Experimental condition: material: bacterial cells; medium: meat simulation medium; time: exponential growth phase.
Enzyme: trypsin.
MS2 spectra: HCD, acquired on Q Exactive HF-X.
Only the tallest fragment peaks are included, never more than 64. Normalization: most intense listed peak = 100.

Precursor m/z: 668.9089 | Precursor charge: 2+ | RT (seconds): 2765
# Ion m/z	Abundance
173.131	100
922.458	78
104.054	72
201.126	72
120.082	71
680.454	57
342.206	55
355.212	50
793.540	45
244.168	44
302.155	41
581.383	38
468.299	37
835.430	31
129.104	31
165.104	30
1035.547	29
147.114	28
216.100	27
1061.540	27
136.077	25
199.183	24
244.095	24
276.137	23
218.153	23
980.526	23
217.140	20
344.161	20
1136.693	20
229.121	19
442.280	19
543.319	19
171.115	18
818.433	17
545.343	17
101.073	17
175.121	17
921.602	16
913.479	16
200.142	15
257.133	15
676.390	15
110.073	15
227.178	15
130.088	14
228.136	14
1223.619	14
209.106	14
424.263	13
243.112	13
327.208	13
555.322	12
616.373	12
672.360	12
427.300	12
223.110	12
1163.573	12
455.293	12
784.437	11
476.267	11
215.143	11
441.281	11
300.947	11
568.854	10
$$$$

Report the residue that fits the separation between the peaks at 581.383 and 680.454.
gap=99.071; residue=valine (V); residue mass=99.068

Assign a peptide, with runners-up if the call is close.
* SLTNQLVILHAK (99%)

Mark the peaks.
147.114 -> y1+; 218.153 -> y2+; 355.212 -> y3+; 468.299 -> y4+; 581.383 -> y5+; 680.454 -> y6+; 793.540 -> y7+; 921.602 -> y8+; 1136.693 -> y10+; 568.854 -> y10++; 201.126 -> b2+; 129.104 -> y1-H2O+; 130.088 -> y1-NH3+; 200.142 -> y2-H2O+; 173.131 -> a2+; 344.161 -> int(TNQ); 101.073 -> Imm-Q; 110.073 -> Imm-H
Probably mixed in: LGMLSYETPTPK, 2+, precursor 668.85. Ions: 171.115 -> b2+; 244.168 -> y2+; 302.155 -> b3+; 543.319 -> y5+; 672.360 -> y6+; 835.430 -> y7+; 922.458 -> y8+; 1035.547 -> y9+; 1223.619 -> y11+